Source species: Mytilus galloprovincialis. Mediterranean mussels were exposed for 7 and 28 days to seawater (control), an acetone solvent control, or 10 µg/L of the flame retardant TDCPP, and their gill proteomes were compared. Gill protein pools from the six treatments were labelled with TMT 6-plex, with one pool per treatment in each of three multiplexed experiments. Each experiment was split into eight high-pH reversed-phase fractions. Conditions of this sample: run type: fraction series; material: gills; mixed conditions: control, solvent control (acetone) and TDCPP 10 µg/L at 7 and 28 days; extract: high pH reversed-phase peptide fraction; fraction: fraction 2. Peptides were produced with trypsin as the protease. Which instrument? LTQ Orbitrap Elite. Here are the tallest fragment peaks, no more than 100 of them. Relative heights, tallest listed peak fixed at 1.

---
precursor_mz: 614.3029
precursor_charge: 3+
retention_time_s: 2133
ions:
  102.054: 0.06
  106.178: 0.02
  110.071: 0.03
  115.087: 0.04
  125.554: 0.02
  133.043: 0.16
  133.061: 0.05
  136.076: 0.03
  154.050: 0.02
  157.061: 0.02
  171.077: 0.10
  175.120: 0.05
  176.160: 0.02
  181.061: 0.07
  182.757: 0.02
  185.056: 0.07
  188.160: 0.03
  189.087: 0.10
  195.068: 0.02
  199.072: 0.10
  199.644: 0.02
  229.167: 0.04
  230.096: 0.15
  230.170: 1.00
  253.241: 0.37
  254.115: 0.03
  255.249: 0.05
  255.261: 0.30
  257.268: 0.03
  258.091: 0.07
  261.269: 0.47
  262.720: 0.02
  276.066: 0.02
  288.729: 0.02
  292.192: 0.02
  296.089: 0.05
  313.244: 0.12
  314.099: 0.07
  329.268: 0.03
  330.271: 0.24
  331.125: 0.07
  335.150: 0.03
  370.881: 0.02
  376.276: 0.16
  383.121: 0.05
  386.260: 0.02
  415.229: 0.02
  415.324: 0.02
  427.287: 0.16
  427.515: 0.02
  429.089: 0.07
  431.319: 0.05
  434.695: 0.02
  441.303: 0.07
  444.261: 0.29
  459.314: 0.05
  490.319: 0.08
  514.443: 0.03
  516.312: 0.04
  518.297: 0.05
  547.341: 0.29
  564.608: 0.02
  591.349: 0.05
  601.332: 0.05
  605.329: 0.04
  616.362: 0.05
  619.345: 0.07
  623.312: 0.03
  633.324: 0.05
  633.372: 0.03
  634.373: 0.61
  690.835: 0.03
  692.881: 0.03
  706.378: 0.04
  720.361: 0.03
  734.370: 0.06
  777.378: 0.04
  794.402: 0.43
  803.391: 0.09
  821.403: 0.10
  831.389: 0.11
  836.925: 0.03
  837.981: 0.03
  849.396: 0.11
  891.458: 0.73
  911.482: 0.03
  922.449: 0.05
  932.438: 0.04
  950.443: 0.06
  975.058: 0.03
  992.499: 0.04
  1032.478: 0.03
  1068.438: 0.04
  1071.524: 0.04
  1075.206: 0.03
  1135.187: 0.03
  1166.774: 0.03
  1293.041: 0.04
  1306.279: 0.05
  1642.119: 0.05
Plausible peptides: {"ESDC(cam)K(tmt)TPC(cam)SGNK(tmt)": "almost certain, 99%"}
Modified residues: carbamidomethylation on C4, a TMT 6/10/11-plex tag on K5, carbamidomethylation on C8 and a TMT 6/10/11-plex tag on K12; Elemental formula: C68[13C]8H127N19[15N]2O27S2; Monoisotopic mass: 1839.8861 Da; Precursor error: +0.4 ppm; Explained intensity: 50%; Bonds covered: 7 of 11
Peaks accounted for: a1 (102.054), Imm-C(cam) (133.043), a2 (189.087), b2-H2O (199.072), whole tag (230.170), b3-H2O (314.099), y1 (376.276), y2 (490.319), y3 (547.341), int C(cam)K(tmt)T-H2O (601.332), y4-H2O (616.362), int C(cam)K(tmt)T (619.345), int DC(cam)K(tmt) (633.324), y4 (634.373), int DC(cam)K(tmt)T (734.370), y5-NH3 (777.378), y5 (794.402), a5 (821.403), b5-H2O (831.389), b5 (849.396), y6 (891.458), a6 (922.449), b6-H2O (932.438), b6 (950.443), y7 (992.499)